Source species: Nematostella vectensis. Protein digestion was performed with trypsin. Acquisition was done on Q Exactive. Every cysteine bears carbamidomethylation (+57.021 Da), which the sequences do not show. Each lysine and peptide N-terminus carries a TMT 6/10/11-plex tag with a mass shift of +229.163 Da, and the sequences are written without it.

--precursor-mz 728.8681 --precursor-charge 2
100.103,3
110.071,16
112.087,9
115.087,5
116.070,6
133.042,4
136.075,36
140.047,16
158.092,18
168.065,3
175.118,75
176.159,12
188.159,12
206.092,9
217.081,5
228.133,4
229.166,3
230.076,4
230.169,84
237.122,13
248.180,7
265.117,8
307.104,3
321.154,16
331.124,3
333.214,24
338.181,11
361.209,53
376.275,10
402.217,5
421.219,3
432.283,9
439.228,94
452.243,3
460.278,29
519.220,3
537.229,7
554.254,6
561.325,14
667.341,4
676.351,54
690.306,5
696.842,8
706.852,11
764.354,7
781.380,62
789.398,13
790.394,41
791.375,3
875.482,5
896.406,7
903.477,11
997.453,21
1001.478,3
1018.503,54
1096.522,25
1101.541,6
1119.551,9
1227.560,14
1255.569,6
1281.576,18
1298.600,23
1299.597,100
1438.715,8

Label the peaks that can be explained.
175.12  y1+ +R
338.18  y2+ +Y
439.23  y3+ +T
554.25  y4+ +D
667.34  y5+ +L
781.38  y6+ +N
896.41  y7+ +D
997.45  y8+ +T
1096.52  y9+ +V
361.21  b1+ +M
460.28  b2+ +V
561.33  b3+ +T
676.35  b4+ +D
790.39  b5+ +N
903.48  b6+ +L
1018.50  b7+ +D
1119.55  b8+ +T
158.09  y1-NH3+
321.15  y2-NH3+
421.22  y3-H2O+
537.23  y4-NH3+
764.35  y6-NH3+
1001.48  b7-NH3+
1101.54  b8-H2O+
333.21  a1+
432.28  a2+
875.48  a6+
217.08  internal TD
228.13  internal NL
230.08  internal DN
237.12  internal TY-CO
265.12  internal TY
331.12  internal TDN
112.09  immonium R-NH3
136.08  immonium Y
230.17  cleaved tag

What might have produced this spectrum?
#1 MVTDNLDTYR | 99%

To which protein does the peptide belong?
Multifunctional fusion protein (NEMVEDRAFT_v1g186547, A7S7A5), residues 287 to 296.

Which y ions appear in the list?
y1, y2, y3, y4, y5, y6, y7, y8 and y9.

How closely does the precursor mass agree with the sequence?
We calculate m/z 728.8688, so the error is -1.0 ppm.

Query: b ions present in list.
b1, b2, b3, b4, b5, b6, b7 and b8.